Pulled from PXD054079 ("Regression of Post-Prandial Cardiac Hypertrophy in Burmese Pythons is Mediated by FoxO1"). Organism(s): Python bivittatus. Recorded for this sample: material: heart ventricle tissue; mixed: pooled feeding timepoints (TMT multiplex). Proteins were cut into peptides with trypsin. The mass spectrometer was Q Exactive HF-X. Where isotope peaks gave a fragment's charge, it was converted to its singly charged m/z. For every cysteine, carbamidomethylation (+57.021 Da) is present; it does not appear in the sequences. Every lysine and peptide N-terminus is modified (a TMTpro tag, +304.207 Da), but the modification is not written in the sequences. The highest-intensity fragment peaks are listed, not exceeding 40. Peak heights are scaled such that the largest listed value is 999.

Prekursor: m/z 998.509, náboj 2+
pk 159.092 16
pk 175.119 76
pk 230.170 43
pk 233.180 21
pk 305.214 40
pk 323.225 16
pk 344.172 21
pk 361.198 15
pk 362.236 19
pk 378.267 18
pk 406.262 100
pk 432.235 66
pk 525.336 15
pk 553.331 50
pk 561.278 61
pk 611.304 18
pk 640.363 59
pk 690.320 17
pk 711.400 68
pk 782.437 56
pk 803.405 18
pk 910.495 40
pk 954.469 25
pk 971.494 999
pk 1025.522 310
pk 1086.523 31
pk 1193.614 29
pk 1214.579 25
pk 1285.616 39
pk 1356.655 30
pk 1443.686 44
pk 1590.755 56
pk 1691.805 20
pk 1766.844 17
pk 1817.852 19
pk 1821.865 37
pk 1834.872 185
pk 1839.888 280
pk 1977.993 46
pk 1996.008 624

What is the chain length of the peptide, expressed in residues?
15 residues in total.

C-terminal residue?
R (arginine).

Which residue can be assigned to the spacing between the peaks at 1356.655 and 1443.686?
Gap 87.031: serine (S), residue mass 87.032.

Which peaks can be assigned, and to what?
175.119 = y1 +R | 361.198 = y2 +W | 432.235 = y3 +A | 561.278 = y4 +E | 690.320 = y5 +E | 803.405 = y6 +L | 971.494 = y8 +PA | 1086.523 = y9 +D | 1214.579 = y10 +Q | 1285.616 = y11 +A | 1356.655 = y12 +A | 1443.686 = y13 +S | 1590.755 = y14 +F | 406.262 = b1 +T | 553.331 = b2 +F | 640.363 = b3 +S | 711.400 = b4 +A | 782.437 = b5 +A | 910.495 = b6 +Q | 1025.522 = b7 +D | 1193.614 = b9 +PA | 344.172 = y2-NH3 | 954.469 = y8-NH3 | 378.267 = a1 | 525.336 = a2 | 1996.008 = precursor | 611.304 = internal PALEEA | 159.092 = imm W | 305.214 = whole tag

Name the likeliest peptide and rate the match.
TFSAAQDPALEEAWR [almost certain, 99%]